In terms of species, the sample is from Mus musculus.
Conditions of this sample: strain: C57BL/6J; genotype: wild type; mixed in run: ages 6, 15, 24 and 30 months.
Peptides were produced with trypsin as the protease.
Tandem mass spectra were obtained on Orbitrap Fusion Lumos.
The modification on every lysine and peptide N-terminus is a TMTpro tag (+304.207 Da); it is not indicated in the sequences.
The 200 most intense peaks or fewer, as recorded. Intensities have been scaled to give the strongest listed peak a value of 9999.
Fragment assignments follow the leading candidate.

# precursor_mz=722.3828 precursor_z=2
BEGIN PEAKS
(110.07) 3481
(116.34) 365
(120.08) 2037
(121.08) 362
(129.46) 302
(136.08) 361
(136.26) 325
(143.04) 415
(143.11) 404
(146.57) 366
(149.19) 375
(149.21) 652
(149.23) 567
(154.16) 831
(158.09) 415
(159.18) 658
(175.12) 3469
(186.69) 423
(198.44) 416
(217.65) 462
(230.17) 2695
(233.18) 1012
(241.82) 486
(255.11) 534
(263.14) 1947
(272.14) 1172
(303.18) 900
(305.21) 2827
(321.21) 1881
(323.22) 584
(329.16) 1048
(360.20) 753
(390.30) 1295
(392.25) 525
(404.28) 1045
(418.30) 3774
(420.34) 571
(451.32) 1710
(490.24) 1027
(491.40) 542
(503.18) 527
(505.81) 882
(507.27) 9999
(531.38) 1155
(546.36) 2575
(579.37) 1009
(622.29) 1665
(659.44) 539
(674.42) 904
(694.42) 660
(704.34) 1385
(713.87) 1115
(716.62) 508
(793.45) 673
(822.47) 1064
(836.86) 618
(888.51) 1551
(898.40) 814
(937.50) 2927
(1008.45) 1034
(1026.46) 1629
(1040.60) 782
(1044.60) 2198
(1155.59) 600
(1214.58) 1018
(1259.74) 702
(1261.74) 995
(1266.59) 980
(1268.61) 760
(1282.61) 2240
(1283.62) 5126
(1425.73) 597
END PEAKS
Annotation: 175.12 (y(1) +R), 360.20 (y(3) +AN), 507.27 (y(4) +F), 622.29 (y(5) +D), 898.40 (y(7) +FE), 1026.46 (y(8) +Q), 418.30 (b(1) +I), 546.36 (b(2) +Q), 822.47 (b(4) +FE), 937.50 (b(5) +D), 1155.59 (b(7) +FA), 158.09 (y(1)-17), 272.14 (y(2)-17), 490.24 (y(4)-17), 1008.45 (y(8)-18), 390.30 (a(1)), 713.87 (parent-17^2), 120.08 (imm. F), 305.21 (tag ion), 121.08 (imm. F+i)
Leading candidate: IQFEDFANR (0.99)
Modifications: only the fixed ones; Elemental formula: C59[13C]7H99N15[15N]2O19; Calculated monoisotopic mass: 1442.7479 Da; Precursor error: +2.2 ppm; Matched intensity: 44%; Protein match: NADP-dependent malic enzyme (Me1, P06801); Protein positions: 242-250; Observed mass: 1442.751 Da; Residues whose order the peaks leave open: F3-E4